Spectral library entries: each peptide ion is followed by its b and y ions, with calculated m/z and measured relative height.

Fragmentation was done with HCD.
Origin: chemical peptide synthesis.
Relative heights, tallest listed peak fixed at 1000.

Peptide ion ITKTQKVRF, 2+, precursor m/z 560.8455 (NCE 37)
778.457 (1000) = y6, 906.552 (496) = y7, 504.303 (319) = y8^2,
677.409 (300) = y5, 453.780 (231) = y7^2, 1007.600 (224) = y8,
549.351 (187) = y4, 215.139 (133) = b2, 421.256 (79) = y3

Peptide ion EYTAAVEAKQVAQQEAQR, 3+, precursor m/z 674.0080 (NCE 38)
830.411 (1000) = y7, 929.480 (684) = y8, 1057.538 (679) = y9,
759.374 (387) = y6, 759.383 (387) = b14^2, 631.316 (320) = y5,
631.325 (320) = b12^2, 175.119 (304) = y1, 374.215 (295) = y3,
503.257 (211) = y4, 1185.633 (194) = y10, 293.113 (152) = b2,
1256.671 (139) = y11, 593.320 (102) = y10^2, 1385.713 (69) = y12,
303.178 (66) = y2, 628.839 (64) = y11^2, 693.360 (57) = y12^2,
394.161 (30) = b3, 813.932 (26) = y15^2, 778.413 (24) = y14^2,
742.894 (21) = y13^2, 536.235 (18) = b5

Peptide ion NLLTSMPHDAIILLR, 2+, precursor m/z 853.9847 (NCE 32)
1047.631 (1000) = y9, 228.134 (312) = b2, 1366.751 (307) = y12,
341.218 (236) = b3, 1265.703 (234) = y11, 524.319 (176) = y9^2,
698.492 (136) = y6, 740.421 (117) = y13^2, 1178.671 (112) = y10,
1479.835 (90) = y13, 813.519 (80) = y7, 683.879 (79) = y12^2,
475.793 (72) = y8^2, 175.119 (65) = y1, 950.578 (62) = y8,
442.266 (61) = b4, 633.355 (46) = y11^2, 514.371 (42) = y4,
401.287 (41) = y3, 589.839 (31) = y10^2, 627.455 (28) = y5,
1193.598 (23) = b11, 288.203 (22) = y2, 796.963 (22) = y14^2,
529.298 (20) = b5, 660.339 (16) = b6, 1080.514 (10) = b10,
894.450 (9) = b8, 1009.477 (8) = b9, 1419.766 (8) = b13,
1306.682 (8) = b12